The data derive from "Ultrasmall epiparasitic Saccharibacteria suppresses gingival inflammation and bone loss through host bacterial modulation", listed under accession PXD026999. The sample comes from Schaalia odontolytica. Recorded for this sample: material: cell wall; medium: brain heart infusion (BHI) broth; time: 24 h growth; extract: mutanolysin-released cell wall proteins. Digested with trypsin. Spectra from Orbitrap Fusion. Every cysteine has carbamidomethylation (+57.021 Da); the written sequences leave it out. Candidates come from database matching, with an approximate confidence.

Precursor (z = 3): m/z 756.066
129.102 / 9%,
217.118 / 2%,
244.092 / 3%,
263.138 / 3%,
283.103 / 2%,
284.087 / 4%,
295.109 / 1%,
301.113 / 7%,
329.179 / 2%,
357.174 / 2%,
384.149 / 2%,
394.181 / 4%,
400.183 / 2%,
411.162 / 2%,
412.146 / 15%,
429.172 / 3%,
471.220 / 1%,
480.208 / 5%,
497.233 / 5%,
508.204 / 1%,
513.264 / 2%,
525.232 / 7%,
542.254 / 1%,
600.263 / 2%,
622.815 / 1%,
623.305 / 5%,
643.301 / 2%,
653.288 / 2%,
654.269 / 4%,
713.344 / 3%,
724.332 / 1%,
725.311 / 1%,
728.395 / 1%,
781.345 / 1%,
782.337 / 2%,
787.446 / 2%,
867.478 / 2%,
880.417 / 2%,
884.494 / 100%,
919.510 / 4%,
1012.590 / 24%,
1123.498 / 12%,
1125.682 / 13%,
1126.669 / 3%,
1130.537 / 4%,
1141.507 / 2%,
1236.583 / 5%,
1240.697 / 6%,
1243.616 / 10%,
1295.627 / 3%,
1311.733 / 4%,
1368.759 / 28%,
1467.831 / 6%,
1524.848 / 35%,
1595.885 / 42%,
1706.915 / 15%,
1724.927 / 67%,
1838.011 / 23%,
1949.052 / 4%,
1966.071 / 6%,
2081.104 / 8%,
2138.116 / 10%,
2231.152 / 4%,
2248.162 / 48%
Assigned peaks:
244.092  int. DQ
283.103  b3-H2O+
284.087  b3-NH3+
301.113  b3+
329.179  int. SLQ
357.174  int. DQI
411.162  b4-H2O+
412.146  b4-NH3+
429.172  b4+
525.232  b5-NH3+
542.254  b5+
653.288  b6-H2O+
654.269  b6-NH3+
724.332  b7-H2O+
725.311  b7-NH3+
781.345  b8-H2O+
782.337  b8-NH3+
787.446  y7+
880.417  b9-H2O+
884.494  y8+
919.510  y18++
1012.590  y9+
1123.498  b12-H2O+
1125.682  y10+
1141.507  b12+
1236.583  b13-H2O+
1240.697  y11+
1311.733  y12+
1368.759  y13+
1467.831  y14+
1524.848  y15+
1595.885  y16+
1706.915  y17-H2O+
1724.927  y17+
1838.011  y18+
1949.052  y19-NH3+
1966.071  y19+
2081.104  y20+
2138.116  y21+
First choice: QGDQIEAGVGADIKPGNSLQLR (99%)
Calculated monoisotopic mass: 2265.1713 Da
Intensity explained: 79%
Bonds covered: 15 of 21
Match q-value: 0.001
Protein match: Large ribosomal subunit protein uL2 (rplB, A0A0V8RY77)
Order not fixed by the main ion series: G16-R22